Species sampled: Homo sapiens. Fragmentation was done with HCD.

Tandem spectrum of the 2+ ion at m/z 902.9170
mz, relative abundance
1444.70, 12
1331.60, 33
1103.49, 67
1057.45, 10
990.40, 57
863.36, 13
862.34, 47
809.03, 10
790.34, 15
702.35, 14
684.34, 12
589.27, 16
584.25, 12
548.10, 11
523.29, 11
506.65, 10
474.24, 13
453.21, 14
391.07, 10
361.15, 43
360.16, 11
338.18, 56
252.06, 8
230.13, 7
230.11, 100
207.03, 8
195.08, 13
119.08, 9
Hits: {"TQMLDILQDYMDYR": "99%"}
Molecular formula: C78H121N19O26S2
Precursor error: +1.3 ppm
Explained intensity: 77%
Protein: Chromodomain-helicase-DNA-binding protein 1-like (CHD1L, Q86WJ1)
Protein positions: 373-386
Marked peaks:
- 230.11: b2
- 338.18: y2
- 360.16: internal MLD
- 361.15: b3
- 453.21: y3
- 474.24: b4
- 584.25: y4
- 589.27: b5
- 684.34: b6-H2O
- 702.35: b6
- 862.34: y6
- 990.40: y7
- 1103.49: y8
- 1331.60: y10